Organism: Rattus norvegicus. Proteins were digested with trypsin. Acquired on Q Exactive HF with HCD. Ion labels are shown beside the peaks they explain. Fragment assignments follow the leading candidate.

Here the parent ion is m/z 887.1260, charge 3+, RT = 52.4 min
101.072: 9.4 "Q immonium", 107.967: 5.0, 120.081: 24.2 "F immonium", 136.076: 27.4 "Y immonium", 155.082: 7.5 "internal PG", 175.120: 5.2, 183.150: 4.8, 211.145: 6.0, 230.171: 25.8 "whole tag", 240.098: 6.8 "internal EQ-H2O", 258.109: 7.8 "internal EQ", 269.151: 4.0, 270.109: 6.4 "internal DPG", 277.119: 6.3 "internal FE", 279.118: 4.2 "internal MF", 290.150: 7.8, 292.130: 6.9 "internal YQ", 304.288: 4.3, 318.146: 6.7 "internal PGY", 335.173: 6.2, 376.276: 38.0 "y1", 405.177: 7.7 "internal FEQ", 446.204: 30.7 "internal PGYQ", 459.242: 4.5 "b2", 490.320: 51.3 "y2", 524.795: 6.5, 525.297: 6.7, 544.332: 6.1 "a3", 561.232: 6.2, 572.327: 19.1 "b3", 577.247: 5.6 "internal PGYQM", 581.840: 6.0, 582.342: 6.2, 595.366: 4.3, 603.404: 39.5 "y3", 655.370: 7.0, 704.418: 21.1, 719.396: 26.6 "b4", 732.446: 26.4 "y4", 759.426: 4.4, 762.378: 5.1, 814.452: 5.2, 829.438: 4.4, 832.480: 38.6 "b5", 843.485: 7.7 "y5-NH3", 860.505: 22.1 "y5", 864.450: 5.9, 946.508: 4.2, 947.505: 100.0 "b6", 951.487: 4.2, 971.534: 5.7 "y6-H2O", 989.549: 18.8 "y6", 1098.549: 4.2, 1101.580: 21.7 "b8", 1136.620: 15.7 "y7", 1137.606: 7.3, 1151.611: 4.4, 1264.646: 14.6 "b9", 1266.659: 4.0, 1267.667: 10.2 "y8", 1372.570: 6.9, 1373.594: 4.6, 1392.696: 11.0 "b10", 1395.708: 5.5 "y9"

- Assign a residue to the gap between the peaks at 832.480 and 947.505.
  Delta = 115.025; match: aspartate (D) (residue mass 115.027).

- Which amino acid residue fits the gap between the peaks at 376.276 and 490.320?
  Taking the difference yields 114.044, in agreement with asparagine (N), residue mass 114.043.

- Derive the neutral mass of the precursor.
  Multiplying (m/z − 1.00728) by 3 gives a neutral mass of 2658.356 Da.

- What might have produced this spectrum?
  (+229.16)-DNIFIDPGYQMFEQELNK(+229.16)
Probability: 99%
Also possible: nothing close

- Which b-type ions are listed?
  b2, b3, b4, b5, b6, b8, b9 and b10.

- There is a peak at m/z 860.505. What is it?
  m/z: 860.505 | Ion: y5 | Description: the last 5 residues (QELNK), charge 1+